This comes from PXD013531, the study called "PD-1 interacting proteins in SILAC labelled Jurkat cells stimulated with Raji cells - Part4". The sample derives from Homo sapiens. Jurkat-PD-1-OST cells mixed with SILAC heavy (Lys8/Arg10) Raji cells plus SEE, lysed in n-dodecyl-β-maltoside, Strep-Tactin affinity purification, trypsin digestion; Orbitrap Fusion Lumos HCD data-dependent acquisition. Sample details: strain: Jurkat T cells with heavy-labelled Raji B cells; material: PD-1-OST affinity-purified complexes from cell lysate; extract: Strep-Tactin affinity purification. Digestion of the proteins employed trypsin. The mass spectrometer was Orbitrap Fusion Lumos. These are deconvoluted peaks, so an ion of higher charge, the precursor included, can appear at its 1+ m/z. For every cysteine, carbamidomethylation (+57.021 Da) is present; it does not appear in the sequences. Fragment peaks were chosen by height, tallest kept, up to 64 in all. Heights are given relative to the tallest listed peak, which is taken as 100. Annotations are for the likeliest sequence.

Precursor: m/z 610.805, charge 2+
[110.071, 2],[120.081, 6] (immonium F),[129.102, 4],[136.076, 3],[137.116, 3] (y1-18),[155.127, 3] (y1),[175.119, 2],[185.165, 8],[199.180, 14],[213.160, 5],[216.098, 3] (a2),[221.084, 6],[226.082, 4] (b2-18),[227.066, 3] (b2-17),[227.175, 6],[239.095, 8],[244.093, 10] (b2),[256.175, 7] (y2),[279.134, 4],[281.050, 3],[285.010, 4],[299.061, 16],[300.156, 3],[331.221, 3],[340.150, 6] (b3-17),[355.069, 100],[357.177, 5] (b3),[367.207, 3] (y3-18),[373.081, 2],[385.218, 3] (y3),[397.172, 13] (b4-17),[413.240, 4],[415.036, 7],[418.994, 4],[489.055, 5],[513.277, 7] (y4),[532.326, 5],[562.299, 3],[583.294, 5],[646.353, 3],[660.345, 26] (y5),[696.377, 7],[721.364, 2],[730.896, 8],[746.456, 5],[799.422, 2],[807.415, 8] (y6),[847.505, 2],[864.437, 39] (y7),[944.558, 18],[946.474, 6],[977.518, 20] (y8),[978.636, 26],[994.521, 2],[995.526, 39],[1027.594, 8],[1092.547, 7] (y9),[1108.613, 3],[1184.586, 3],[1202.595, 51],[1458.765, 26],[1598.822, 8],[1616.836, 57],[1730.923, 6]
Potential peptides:
- QDLGFFQETK(+8.01), almost certain, 99%
Intensity explained: 26%
Cleavages seen: 9 of 9
Taxon: Homo sapiens
Measured neutral mass: 1219.595 Da